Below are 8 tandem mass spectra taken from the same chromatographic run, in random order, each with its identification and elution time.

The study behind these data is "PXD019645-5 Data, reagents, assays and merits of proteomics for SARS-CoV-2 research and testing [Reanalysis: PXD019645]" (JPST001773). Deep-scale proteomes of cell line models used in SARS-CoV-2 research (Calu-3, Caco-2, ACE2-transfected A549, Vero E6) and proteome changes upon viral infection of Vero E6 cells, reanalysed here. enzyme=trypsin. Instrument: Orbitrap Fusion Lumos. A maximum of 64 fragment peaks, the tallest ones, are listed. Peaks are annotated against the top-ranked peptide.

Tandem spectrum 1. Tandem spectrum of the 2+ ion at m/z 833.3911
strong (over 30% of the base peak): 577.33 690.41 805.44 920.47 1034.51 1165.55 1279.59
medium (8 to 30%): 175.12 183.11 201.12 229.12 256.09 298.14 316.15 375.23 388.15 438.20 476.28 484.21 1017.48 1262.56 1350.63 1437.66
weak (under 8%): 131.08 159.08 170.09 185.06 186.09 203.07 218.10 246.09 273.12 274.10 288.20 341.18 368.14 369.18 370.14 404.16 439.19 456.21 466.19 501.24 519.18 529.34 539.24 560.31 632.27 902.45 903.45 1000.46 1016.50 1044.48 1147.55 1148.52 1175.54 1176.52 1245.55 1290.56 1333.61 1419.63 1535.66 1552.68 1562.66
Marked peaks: 131.08 is int SA-28 | 159.08 is int SA | 175.12 is y1 | 185.06 is int DS-18 | 186.09 is int AN | 201.12 is a2 | 203.07 is int DS | 218.10 is int NM-28 | 229.12 is b2 | 246.09 is int NM | 273.12 is int SAN | 288.20 is y2 | 298.14 is b3-18 | 316.15 is b3 | 369.18 is b4-18 | 375.23 is y3 | 388.15 is int DSAN | 404.16 is int SANM | 476.28 is y4 | 484.21 is b5-17 | 577.33 is y5 | 632.27 is b6 | 690.41 is y6 | 805.44 is y7 | 902.45 is y8-18 | 903.45 is y8-18 isotope | 920.47 is y8 | 1016.50 is y9-18 | 1017.48 is y9-17 | 1034.51 is y9 | 1148.52 is y10-17 | 1165.55 is y10 | 1262.56 is y11-17 | 1279.59 is y11 | 1333.61 is y12-17 | 1350.63 is y12 | 1437.66 is y13 | 1535.66 is y14-17 | 1552.68 is y14
Best hit: IDSANMNDDITTSLR, very high, 99%
RT: 10.0 min

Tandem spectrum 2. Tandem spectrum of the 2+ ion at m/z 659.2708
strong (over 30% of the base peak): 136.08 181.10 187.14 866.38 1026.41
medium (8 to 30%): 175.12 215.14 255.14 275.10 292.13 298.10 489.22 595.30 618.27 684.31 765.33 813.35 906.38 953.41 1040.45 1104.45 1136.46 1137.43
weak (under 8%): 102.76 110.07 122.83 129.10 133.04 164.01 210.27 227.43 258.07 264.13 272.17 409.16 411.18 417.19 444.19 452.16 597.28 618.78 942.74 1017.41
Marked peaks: 133.04 is imm C(cam) | 136.08 is imm Y | 175.12 is y1 | 255.14 is y2-17 | 264.13 is a2 | 272.17 is y2 | 275.10 is b2-17 | 292.13 is b2 | 452.16 is b3 | 489.22 is y4 | 618.27 is y5 | 765.33 is y6 | 866.38 is y7 | 1026.41 is y8 | 1136.46 is y9-18 | 1137.43 is y9-17
Best hit: YQC[+57.0215]TFEGC[+57.0215]PR, very high, 99%
RT: 5.9 min

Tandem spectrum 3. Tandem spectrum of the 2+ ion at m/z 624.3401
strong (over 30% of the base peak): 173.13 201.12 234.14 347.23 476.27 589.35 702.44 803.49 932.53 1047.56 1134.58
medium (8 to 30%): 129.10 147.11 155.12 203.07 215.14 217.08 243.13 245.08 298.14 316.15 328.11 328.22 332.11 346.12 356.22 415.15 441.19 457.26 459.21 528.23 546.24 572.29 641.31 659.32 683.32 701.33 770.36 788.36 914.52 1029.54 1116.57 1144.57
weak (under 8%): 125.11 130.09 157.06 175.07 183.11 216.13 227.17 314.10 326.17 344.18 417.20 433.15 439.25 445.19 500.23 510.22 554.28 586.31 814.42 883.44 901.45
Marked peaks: 129.10 is y1-18 | 130.09 is y1-17 | 147.11 is y1 | 173.13 is a2 | 175.07 is int SD-28 | 183.11 is b2-18 | 201.12 is b2 | 203.07 is int SD | 215.14 is int TL | 216.13 is y2-18 | 217.08 is int DE-28 | 227.17 is int LL | 234.14 is y2 | 243.13 is int LE | 245.08 is int DE | 298.14 is b3-18 | 314.10 is int SDE-18 | 316.15 is b3 | 326.17 is int ETL-18 | 328.11 is int DET-18 | 328.22 is int TLL | 332.11 is int SDE | 344.18 is int ETL | 346.12 is int DET | 347.23 is y3 | 356.22 is int LLE | 417.20 is a4 | 433.15 is int SDET | 445.19 is b4 | 457.26 is int ETLL | 459.21 is int DETL | 476.27 is y4 | 528.23 is b5-18 | 546.24 is b5 | 589.35 is y5 | 641.31 is b6-18 | 659.32 is b6 | 702.44 is y6 | 803.49 is y7 | 883.44 is b8-18 | 901.45 is b8 | 914.52 is y8-18 | 932.53 is y8 | 1029.54 is y9-18 | 1047.56 is y9 | 1116.57 is y10-18 | 1134.58 is y10
Best hit: LSDETLLEISK, very high, 99%
RT: 11.3 min

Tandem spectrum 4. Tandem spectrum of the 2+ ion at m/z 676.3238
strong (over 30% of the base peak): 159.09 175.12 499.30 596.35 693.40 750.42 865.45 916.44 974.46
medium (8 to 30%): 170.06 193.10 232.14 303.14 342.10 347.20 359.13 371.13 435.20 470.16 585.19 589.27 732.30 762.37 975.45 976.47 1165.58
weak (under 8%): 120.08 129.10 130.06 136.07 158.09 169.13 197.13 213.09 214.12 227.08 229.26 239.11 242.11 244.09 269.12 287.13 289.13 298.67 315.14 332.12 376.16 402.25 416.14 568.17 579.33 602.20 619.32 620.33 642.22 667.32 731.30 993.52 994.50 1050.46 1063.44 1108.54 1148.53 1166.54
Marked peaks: 158.09 is y1-17 | 159.09 is imm W | 175.12 is y1 | 232.14 is y2 | 298.67 is y6^2+ | 347.20 is y7^2+ | 359.13 is b3 | 402.25 is y4 | 416.14 is int GDQD | 470.16 is b4-17 | 499.30 is y5 | 579.33 is y6-17 | 585.19 is b5-17 | 596.35 is y6 | 642.22 is b6-17 | 667.32 is parent-18^2+ | 693.40 is y7 | 750.42 is y8 | 865.45 is y9 | 976.47 is y10-17 | 993.52 is y10 | 1108.54 is y11 | 1148.53 is y12-17 | 1165.58 is y12
Best hit: WGDQDGPPPGLGR, very high, 99%
RT: 8.6 min

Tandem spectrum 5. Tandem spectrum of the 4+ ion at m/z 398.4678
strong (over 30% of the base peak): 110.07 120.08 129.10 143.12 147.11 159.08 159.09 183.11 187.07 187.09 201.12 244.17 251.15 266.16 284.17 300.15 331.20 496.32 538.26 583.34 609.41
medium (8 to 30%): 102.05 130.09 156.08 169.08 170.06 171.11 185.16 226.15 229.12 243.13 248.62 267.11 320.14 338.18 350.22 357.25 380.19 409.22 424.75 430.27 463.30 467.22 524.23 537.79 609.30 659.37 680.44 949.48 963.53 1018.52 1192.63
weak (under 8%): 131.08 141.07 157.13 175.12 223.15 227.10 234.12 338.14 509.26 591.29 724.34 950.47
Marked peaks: 102.05 is imm E | 110.07 is imm H | 129.10 is y1-18 | 130.09 is y1-17 | 143.12 is a2 | 147.11 is y1 | 171.11 is b2 | 226.15 is y2-18 | 244.17 is y2 | 300.15 is b3 | 357.25 is y3 | 424.75 is y7^2+ | 537.79 is y9-17^2+ | 583.34 is y5 | 609.30 is b11-17^2+ | 963.53 is y8 | 1192.63 is y10
Best hit: AVEVTQDHKPELPK, very high, 99%
RT: 5.0 min

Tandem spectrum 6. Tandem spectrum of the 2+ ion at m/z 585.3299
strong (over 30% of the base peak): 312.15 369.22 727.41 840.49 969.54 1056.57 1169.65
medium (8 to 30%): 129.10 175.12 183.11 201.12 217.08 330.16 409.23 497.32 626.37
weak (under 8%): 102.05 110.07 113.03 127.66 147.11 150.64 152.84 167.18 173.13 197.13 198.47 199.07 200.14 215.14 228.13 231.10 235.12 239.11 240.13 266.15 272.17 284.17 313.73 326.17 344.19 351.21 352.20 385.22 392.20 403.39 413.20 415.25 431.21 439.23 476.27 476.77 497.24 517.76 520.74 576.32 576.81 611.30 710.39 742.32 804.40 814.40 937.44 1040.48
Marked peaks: 102.05 is imm E | 173.13 is a2 | 175.12 is y1 | 183.11 is b2-18 | 197.13 is int IT-18 | 199.07 is int SE-18 | 201.12 is b2 | 215.14 is int IT | 217.08 is int SE | 231.10 is int TE | 272.17 is y2 | 312.15 is b3-18 | 330.16 is b3 | 351.21 is y3-18 | 352.20 is y3-17 | 369.22 is y3 | 431.21 is int SEIT | 476.27 is y8-18^2+ | 476.77 is y8-18^2+ isotope | 497.32 is y4 | 576.32 is parent-18^2+ | 576.81 is parent-17^2+ | 626.37 is y5 | 710.39 is y6-17 | 727.41 is y6 | 840.49 is y7 | 969.54 is y8 | 1056.57 is y9 | 1169.65 is parent
Best hit: LSEITEKPPR, very high, 99%
RT: 4.5 min

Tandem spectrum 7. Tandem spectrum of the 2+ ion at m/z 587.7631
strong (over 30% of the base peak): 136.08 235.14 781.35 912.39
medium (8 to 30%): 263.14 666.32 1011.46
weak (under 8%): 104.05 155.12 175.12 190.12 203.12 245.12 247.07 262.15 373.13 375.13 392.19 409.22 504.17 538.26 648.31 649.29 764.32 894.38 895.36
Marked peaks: 104.05 is imm M | 136.08 is imm Y | 175.12 is y1 | 235.14 is a2 | 247.07 is int MD | 262.15 is y2 | 263.14 is b2 | 373.13 is int DQE | 375.13 is int MDQ | 392.19 is y3-17 | 409.22 is y3 | 504.17 is int MDQE | 538.26 is y4 | 648.31 is y5-18 | 649.29 is y5-17 | 666.32 is y5 | 764.32 is y6-17 | 781.35 is y6 | 894.38 is y7-18 | 895.36 is b7-18 | 912.39 is y7 | 1011.46 is y8
Best hit: YVMDQEFSR, very high, 99%
RT: 8.0 min

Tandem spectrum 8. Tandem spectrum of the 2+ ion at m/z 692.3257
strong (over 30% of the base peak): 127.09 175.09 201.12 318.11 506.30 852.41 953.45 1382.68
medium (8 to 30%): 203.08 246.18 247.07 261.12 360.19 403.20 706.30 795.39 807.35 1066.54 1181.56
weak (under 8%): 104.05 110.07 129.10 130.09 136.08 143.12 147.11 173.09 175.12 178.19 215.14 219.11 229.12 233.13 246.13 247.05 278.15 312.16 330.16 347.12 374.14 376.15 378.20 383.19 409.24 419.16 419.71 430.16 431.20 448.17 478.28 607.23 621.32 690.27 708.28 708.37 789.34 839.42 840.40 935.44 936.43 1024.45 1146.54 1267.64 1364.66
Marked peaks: 104.05 is imm M | 129.10 is y1-18 | 130.09 is y1-17 | 136.08 is imm Y | 147.11 is y1 | 175.09 is a2 | 201.12 is int DI-28 | 203.08 is b2 | 215.14 is int IT | 229.12 is int DI | 233.13 is int PY-28 | 246.18 is y2 | 247.07 is int MD | 261.12 is int PY | 312.16 is int DIT-18 | 318.11 is b3 | 330.16 is int DIT | 347.12 is int GSSD | 360.19 is int PYV | 376.15 is int DPY | 403.20 is a4 | 409.24 is y3 | 431.20 is b4 | 506.30 is y4 | 621.32 is y5 | 795.39 is y7 | 852.41 is y8 | 935.44 is y9-18 | 936.43 is y9-17 | 953.45 is y9 | 1066.54 is y10 | 1181.56 is y11
Best hit: AMDITGSSDPYVK, very high, 99%
RT: 8.7 min